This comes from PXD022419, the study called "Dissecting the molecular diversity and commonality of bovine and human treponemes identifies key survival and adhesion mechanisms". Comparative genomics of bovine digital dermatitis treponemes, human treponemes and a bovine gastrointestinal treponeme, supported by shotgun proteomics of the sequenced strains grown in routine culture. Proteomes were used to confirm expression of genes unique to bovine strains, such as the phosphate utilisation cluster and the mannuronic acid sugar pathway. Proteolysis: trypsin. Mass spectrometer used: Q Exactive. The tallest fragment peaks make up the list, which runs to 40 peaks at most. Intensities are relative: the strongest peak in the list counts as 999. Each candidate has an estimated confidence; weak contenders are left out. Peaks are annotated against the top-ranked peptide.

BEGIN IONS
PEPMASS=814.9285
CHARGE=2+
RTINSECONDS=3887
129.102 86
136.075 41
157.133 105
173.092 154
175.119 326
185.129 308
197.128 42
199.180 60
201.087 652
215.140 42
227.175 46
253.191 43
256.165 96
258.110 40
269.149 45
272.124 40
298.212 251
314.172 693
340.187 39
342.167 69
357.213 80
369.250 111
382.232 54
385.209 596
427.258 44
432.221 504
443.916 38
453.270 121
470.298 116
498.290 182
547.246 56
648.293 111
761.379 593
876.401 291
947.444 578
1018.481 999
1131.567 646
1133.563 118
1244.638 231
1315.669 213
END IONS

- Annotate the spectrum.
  {"157.133": "internal IA-CO", "173.092": "a2", "175.119": "y1", "185.129": "internal IA", "197.128": "internal LT-H2O", "199.180": "internal LL-CO", "201.087": "b2", "215.140": "internal LT", "227.175": "internal LL", "256.165": "internal LAA", "258.110": "internal QE", "298.212": "internal IAL", "314.172": "b3", "357.213": "a4", "369.250": "internal ALLA", "385.209": "b4", "427.258": "internal EIAL", "432.221": "y3", "470.298": "a5", "498.290": "b5", "547.246": "y4", "648.293": "y5", "761.379": "y6", "876.401": "y7", "947.444": "y8", "1018.481": "y9", "1131.567": "y10", "1244.638": "y11"}

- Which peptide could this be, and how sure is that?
  AEIALLAADLTDQER
Confidence: 0.99